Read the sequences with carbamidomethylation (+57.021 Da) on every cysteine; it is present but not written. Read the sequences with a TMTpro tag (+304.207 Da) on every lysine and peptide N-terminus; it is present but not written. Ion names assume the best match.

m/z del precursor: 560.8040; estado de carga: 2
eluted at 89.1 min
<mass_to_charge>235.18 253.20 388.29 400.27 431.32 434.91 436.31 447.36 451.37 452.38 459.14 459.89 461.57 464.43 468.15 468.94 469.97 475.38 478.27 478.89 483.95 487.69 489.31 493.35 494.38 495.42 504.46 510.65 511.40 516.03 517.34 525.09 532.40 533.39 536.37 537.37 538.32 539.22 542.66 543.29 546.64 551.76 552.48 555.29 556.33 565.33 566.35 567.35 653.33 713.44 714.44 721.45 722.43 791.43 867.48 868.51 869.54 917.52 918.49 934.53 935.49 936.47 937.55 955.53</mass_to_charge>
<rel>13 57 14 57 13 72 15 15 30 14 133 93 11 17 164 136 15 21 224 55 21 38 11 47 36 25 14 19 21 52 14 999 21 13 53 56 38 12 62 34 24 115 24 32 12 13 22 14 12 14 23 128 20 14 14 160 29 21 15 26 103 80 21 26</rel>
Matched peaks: [(253.20, "y2 +SF"), (400.27, "y3 +F"), (468.15, "b1 +Y"), (525.09, "b2 +G"), (721.45, "b4 +PV"), (868.51, "b5 +F"), (955.53, "b6 +S"), (551.76, "precursor-H2O++"), (722.43, "b4 13C"), (869.54, "b5 13C")]
Rank 1: YGPVFSF, probability 95%
Mods: only the fixed ones
Theoretical neutral mass: 1119.5925 Da
Backbone bonds with an ion: 5 of 6
Source protein: Lanosterol 14-alpha demethylase (CYP51A1, Q16850)
Taxon: Homo sapiens
Observed mass: 1119.593 Da
Termini: one end was not made by the enzyme
Order taken from the database: P3-V4

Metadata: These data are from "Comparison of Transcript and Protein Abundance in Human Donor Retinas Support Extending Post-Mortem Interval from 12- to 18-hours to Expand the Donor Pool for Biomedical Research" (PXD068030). In terms of species, the sample is from Homo sapiens. Sample details: material: retina (macular punch inferior to fovea); mixed in multiplex: post-mortem interval 12 h and 18 h, 7 donors; fraction: high pH fraction 29% acetonitrile. Protein digestion was performed with trypsin. Instrument = Orbitrap Eclipse; fragmentation = CID. MS2 resolution: low (0.5 m/z tolerance).